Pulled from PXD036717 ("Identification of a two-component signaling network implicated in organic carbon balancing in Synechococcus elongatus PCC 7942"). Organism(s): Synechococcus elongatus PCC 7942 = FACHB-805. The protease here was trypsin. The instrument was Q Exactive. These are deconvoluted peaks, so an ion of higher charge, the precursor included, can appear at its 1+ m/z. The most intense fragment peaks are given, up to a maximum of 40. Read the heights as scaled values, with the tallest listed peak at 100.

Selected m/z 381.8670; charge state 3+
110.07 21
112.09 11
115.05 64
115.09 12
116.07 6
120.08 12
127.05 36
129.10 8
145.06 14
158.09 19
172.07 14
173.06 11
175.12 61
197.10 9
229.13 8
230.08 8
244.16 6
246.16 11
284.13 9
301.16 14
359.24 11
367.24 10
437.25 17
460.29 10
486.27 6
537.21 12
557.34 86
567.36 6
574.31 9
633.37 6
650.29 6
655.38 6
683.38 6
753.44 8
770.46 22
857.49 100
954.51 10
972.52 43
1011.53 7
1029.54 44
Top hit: GGGDSGRPTLAR (very strong, 99%)
Mods: none | Chemical formula: C45H78N18O17 | Theoretical neutral mass: 1142.5792 Da | Precursor mass error: -0.1 ppm | Cleavages seen: 9 of 11 | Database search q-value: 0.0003 | Neutral mass: 1142.579 Da
Assignments: 857.49: y8, 557.34: y5, 115.05: b2, 175.12: y1, 1029.54: y10, 972.52: y9, 127.05: SG-H2O internal, 770.46: y7, 158.09: y1-NH3, 172.07: b3, 145.06: SG internal, 301.16: SGR internal, 173.06: GD internal, 112.09: Imm-R-NH3, 359.24: y3, 246.16: y2, 460.29: y4, 954.51: y9-H2O, 229.13: y2-NH3, 230.08: GGD internal, 753.44: y7-NH3, 1011.53: y10-H2O